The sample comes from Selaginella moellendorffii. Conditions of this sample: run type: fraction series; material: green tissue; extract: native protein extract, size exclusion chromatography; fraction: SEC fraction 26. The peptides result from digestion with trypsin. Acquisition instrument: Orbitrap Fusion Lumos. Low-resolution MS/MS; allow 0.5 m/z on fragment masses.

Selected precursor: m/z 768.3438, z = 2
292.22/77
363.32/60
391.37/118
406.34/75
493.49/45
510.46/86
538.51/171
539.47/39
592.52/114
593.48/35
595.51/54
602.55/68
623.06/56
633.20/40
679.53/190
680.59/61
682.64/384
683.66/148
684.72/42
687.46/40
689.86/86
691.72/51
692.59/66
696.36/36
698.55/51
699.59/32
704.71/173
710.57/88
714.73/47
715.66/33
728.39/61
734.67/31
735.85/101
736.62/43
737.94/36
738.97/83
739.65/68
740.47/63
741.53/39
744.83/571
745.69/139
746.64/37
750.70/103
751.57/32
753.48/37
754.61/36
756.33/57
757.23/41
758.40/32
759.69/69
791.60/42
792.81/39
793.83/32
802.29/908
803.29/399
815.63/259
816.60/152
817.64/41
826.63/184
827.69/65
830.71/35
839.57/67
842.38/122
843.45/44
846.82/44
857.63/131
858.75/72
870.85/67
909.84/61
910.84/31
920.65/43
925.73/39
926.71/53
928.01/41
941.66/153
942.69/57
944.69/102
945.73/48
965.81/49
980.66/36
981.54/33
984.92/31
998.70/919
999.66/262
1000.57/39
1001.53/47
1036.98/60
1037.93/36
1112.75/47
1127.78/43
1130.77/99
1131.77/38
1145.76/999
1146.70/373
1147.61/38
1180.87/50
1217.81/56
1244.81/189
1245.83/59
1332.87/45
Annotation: 406.34 y(4) | 592.52 y(5) | 679.53 y(6) | 826.63 y(7) | 941.66 y(8) | 998.70 y(9) | 1145.76 y(10) | 1244.81 y(11) | 704.71 y(12) 2+ | 391.37 b(4) | 538.51 b(5) | 595.51 b(6) | 710.57 b(7) | 857.63 b(8) | 944.69 b(9) | 1130.77 b(10) | 1217.81 b(11) | 1332.87 b(12) | 980.66 y(9)-H2O | 1127.78 y(10)-H2O | 692.59 b(7)-H2O | 839.57 b(8)-H2O | 926.71 b(9)-H2O | 1112.75 b(10)-H2O | 510.46 a(5) | 539.47 b(5) isotope | 593.48 y(5) isotope | 680.59 y(6) isotope | 827.69 y(7) isotope | 858.75 b(8) isotope | 942.69 y(8) isotope | 945.73 b(9) isotope | 999.66 y(9) isotope | 1131.77 b(10) isotope | 1146.70 y(10) isotope | 1245.83 y(11) isotope
First choice: GAYVFGDFSWSDGK (0.99)
Theoretical neutral mass: 1534.6729 Da; Bond coverage: 11 of 13; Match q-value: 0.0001; Order not fixed by the main ion series: G1-A2, G13-K14